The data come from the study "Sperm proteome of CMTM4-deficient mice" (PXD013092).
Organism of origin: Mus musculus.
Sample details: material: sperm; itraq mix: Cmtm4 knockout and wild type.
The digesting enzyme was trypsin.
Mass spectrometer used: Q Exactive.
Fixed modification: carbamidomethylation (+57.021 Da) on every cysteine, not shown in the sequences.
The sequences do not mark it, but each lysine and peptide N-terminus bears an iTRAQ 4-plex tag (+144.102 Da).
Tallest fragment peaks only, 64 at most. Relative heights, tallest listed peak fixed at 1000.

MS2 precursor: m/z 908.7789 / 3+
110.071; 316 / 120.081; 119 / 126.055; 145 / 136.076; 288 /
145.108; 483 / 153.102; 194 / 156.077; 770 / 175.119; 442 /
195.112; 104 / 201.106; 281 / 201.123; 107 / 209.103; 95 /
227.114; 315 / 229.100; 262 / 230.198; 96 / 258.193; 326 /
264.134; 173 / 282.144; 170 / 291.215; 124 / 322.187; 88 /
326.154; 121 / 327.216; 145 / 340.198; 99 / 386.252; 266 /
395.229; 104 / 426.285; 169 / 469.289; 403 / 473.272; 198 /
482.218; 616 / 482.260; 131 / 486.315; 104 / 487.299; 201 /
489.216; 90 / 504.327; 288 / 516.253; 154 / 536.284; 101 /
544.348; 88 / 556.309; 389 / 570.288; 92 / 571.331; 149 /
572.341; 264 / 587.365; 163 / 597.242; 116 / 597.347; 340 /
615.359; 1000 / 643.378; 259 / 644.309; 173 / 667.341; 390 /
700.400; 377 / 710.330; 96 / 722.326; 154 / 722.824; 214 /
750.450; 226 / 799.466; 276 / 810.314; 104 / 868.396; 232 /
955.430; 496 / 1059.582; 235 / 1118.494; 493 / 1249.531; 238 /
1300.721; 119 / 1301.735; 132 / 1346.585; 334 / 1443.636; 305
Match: LQTQPPSLSGQPPMYSGTLDCFR
Confidence: 99%
Formula: C116[13C]3H186N31[15N]O37S2
Monoisotopic mass: 2723.3169 Da
Intensity explained: 59%
Cleavages seen: 15 of 22
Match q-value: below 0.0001
Species: Mus musculus
Annotated peaks: y1 at 175.12 | y2 at 322.19 | y3 at 482.22 | y4 at 597.24 | y5 at 710.33 | y7 at 868.40 | y8 at 955.43 | y9 at 1118.49 | y10 at 1249.53 | y11 at 1346.59 | y12 at 1443.64 | y12^2 at 722.33 | b1 at 258.19 | b2 at 386.25 | b3 at 487.30 | b4 at 615.36 | b3-H2O at 469.29 | b4-H2O at 597.35 | a1 at 230.20 | a4 at 587.37 | internal PP at 195.11 | internal PM-CO at 201.11 | internal SL at 201.12 | internal PM at 229.10 | internal PPS-H2O at 264.13 | internal PPS at 282.14 | internal PPM at 326.15 | internal PPSL at 395.23 | internal PPSLS at 482.26 | internal PPMY at 489.22 | internal PSLSGQ at 570.29 | imm(F) at 120.08 | imm(Y) at 136.08 | tag ion at 145.11 | y12^2 13C at 722.82